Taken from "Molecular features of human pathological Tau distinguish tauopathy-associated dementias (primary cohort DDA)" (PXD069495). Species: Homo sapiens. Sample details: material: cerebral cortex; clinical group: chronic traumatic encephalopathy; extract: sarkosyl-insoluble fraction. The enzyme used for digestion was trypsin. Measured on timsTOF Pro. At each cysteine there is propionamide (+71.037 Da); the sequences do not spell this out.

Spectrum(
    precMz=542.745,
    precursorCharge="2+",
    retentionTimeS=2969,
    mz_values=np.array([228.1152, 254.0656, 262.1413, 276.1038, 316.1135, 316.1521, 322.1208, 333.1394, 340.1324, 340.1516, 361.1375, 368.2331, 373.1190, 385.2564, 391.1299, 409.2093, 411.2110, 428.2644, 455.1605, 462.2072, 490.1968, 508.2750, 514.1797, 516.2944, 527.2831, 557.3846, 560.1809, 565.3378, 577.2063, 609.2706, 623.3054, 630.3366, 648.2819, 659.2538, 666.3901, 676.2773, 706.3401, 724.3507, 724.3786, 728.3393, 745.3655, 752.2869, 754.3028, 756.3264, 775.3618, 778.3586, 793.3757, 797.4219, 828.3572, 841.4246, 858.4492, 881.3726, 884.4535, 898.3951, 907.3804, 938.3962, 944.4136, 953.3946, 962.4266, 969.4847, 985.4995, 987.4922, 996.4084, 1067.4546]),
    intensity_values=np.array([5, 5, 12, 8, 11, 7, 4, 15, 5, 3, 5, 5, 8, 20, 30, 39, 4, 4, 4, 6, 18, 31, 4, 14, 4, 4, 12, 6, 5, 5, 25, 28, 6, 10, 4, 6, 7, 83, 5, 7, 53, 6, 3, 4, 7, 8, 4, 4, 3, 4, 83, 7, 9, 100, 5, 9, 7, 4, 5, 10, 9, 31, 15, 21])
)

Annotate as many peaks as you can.
262.1413 [y2 +DK], 409.2093 [y3 +F], 508.2750 [y4 +V], 623.3054 [y5 +D], 724.3507 [y6 +T], 898.3951 [y7 +C], 361.1375 [b2 +WC], 577.2063 [b4 +TD], 676.2773 [b5 +V], 706.3401 [y6-H2O], 881.3726 [y7-NH3], 333.1394 [a2], 648.2819 [a5], 316.1521 [int(TDV)], 373.1190 [int(CTD-H2O)], 391.1299 [int(CTD)], 490.1968 [int(CTDV)]

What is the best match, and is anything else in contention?
WCTDVFDK
Match confidence: firm, 99%

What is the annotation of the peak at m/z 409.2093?
The peak at m/z 409.2093 is assigned to y3, which represents the last 3 residues (FDK), charge 1+.